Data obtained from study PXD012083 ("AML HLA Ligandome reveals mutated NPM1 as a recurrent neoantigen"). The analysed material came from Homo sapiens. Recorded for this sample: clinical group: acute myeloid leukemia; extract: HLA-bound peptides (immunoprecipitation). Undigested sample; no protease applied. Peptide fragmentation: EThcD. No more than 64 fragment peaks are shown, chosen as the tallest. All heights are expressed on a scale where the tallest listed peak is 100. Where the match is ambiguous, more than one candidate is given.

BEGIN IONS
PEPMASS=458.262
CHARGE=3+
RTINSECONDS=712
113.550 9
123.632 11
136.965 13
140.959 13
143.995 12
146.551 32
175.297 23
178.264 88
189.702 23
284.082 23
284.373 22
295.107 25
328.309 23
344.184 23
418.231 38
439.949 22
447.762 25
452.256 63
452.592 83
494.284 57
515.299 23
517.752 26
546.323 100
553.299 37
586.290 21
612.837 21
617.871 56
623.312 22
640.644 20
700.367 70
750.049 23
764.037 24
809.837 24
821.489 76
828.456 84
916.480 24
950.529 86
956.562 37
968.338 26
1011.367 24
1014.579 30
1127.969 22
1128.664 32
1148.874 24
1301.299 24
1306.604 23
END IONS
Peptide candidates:
1) ETIGKKFEKRH	high, 99%
Chemical formula: C61H101N19O17
From protein: X-ray repair cross-complementing protein 5 (XRCC5, P13010)
Residues: 121-131
Measured neutral mass: 1371.764 Da
Annotation: b3 = 344.184, c4 = 418.231, precursor-18(3+) = 452.256, precursor-17(3+) = 452.592, y8(2+) = 515.299, c5 = 546.323, z4 = 553.299, c10(2+) = 617.871, z5 = 700.367, c7 = 821.489, z6 = 828.456, b8-17 = 916.480, c8 = 950.529, z7 = 956.562